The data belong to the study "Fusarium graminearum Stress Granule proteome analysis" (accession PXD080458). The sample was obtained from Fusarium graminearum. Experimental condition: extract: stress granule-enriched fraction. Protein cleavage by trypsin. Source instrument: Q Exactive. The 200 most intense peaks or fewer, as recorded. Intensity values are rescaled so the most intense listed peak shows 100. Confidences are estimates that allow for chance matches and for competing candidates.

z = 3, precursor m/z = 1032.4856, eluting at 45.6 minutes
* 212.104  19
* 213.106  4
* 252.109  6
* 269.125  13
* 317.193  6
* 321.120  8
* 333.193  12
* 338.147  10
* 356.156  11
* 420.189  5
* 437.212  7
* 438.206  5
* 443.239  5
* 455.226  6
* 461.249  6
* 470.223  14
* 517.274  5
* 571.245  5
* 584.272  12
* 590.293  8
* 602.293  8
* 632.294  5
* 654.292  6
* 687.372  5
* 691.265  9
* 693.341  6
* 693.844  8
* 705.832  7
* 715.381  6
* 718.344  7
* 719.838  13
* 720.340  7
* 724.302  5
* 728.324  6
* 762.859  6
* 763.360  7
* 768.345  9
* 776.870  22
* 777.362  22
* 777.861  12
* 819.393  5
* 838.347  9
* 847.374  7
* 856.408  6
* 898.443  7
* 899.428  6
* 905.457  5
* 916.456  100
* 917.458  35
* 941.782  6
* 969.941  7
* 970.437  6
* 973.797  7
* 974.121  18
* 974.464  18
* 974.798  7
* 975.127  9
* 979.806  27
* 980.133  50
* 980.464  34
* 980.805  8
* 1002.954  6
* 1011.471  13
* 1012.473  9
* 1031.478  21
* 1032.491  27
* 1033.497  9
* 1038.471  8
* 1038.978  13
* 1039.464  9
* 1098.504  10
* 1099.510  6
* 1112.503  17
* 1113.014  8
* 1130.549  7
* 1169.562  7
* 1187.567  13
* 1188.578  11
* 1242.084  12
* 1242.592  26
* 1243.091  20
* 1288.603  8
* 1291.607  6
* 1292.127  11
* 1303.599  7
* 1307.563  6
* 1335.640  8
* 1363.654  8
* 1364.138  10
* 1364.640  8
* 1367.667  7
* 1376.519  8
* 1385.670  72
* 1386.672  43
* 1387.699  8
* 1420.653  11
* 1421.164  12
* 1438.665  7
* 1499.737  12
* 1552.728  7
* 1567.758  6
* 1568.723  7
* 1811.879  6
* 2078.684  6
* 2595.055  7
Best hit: SAPNGSVFLFHAC(+57.02)AHNPTGVDPTQEQWK
Match confidence: 99%
Mods: carbamidomethylation on C13 | Calculated monoisotopic mass: 3094.4356 Da | Mass error: -0.2 ppm | Share of listed intensity explained: 48% | Cleavages seen: 17 of 27 | Protein: Aspartate aminotransferase (FUG_LOCUS296850, A0A4U9FAG3) | Residues: 192-219 | Taxon: Gibberella zeae | Precursor neutral mass: 3094.435 Da | Stretches of unproven order: S1-P3, G5-S6, F8-F10, A12-H15, V20-D21, W27-K28
Ions assigned:
- 269.13: internal-PNG
- 333.19: y2
- 356.16: internal-PNGS
- 443.24: y3-H2O
- 455.23: internal-PNGSV
- 461.25: y3
- 470.22: internal-PTGVD
- 590.29: y4
- 602.29: internal-PNGSVF
- 693.34: y12++
- 693.84: y12++ M+1
- 718.34: y5
- 819.39: y6
- 847.37: b16-NH3++
- 856.41: b9-NH3
- 898.44: y7-H2O
- 899.43: y7-NH3
- 916.46: y7
- 917.46: y7 M+1
- 969.94: y17++
- 970.44: y17++ M+1
- 1032.49: p+++
- 1038.47: y18++
- 1038.98: y18++ M+1
- 1130.55: y9
- 1169.56: y10-H2O
- 1187.57: y10
- 1188.58: y10 M+1
- 1242.08: y21++
- 1242.59: y21++ M+1
- 1243.09: y21++ M+2
- 1288.60: y11
- 1291.61: y22++
- 1363.65: y24++
- 1367.67: y12-H2O
- 1385.67: y12
- 1386.67: y12 M+1
- 1420.65: y25++
- 1421.16: y25++ M+1
- 1499.74: y13